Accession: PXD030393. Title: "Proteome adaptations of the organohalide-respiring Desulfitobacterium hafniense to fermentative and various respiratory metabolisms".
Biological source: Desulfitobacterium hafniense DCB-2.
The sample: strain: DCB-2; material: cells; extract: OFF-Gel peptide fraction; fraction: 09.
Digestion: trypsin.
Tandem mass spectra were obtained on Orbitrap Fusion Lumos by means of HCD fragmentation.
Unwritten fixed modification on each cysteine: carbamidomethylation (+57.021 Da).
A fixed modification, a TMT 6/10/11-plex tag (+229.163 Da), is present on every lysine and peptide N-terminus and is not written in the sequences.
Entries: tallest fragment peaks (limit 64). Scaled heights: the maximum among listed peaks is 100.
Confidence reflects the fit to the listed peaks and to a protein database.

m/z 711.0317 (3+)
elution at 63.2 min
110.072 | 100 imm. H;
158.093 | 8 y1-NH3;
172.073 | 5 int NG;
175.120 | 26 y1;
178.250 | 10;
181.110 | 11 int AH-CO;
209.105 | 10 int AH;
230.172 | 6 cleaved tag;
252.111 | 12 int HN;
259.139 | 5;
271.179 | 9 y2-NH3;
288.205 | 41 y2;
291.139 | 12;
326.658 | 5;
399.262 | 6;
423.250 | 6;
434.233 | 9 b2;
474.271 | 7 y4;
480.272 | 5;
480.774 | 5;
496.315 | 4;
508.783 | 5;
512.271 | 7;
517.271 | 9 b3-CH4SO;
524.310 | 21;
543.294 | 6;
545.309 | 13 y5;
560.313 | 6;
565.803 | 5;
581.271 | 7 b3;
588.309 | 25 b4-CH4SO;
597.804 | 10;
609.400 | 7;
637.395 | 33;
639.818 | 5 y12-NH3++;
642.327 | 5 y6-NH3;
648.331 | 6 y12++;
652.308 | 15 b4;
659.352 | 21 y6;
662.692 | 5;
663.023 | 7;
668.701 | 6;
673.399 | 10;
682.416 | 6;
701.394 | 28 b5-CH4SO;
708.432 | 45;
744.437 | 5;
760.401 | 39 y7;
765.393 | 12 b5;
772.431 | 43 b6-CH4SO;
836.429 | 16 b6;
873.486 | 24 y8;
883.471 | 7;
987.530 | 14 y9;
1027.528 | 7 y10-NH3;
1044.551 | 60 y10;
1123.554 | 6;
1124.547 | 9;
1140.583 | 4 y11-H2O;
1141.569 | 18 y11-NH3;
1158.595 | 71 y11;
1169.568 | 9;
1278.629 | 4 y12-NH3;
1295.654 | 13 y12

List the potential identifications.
{"GM[+15.9949]M[+15.9949]ALAHNGNLTNAGELR": "99%"}

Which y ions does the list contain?
y1, y2, y4, y5, y6, y7, y8, y9, y10, y11 and y12.

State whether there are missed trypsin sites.
No missed sites.